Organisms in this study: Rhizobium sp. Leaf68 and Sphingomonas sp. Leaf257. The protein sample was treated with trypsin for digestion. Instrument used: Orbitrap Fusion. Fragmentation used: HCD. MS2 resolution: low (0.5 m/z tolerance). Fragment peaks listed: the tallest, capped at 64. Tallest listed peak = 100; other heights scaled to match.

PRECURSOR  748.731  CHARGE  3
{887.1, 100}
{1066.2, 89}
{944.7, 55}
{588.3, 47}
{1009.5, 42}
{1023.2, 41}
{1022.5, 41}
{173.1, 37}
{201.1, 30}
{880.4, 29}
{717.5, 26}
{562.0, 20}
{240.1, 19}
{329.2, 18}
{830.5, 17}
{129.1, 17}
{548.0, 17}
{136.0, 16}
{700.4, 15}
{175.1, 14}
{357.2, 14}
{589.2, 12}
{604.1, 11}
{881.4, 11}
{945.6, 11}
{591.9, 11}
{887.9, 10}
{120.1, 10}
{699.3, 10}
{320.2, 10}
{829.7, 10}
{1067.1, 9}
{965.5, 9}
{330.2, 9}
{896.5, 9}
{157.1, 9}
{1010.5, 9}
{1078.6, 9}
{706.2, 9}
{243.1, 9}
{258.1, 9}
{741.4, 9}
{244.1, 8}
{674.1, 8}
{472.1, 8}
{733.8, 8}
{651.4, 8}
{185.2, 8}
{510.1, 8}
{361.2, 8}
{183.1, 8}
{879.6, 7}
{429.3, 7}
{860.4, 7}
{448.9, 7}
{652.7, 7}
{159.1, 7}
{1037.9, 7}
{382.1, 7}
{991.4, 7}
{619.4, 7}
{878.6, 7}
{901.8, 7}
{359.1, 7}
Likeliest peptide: ISGVDIRPGNIIEYEGGIWR
ID confidence: near certain, 99%
Matched intensity: 66%
Cleavages seen: 12 of 19
Residues the ladder does not order: P8-E13, G16-I18
Peaks accounted for: 175.1 = y(1) | 361.2 = y(2) | 588.3 = y(5) | 717.5 = y(6) | 880.4 = y(7) | 830.5 = y(14)²⁺ | 887.1 = y(15)²⁺ | 591.9 = y(15)³⁺ | 944.7 = y(16)²⁺ | 1022.5 = y(18)²⁺ | 1066.2 = y(19)²⁺ | 201.1 = b(2) | 258.1 = b(3) | 357.2 = b(4) | 472.1 = b(5) | 741.4 = b(7) | 157.1 = y(1)-H2O | 699.3 = y(6)-H2O | 183.1 = b(2)-H2O | 240.1 = b(3)-H2O | 173.1 = a(2) | 329.2 = a(4) | 562.0 = b(11)²⁺ or y(9)²⁺ | 1009.5 = y(8) or b(10) | 136.0 = Y immonium | 159.1 = W immonium | 589.2 = y(5) 13C | 881.4 = y(7) 13C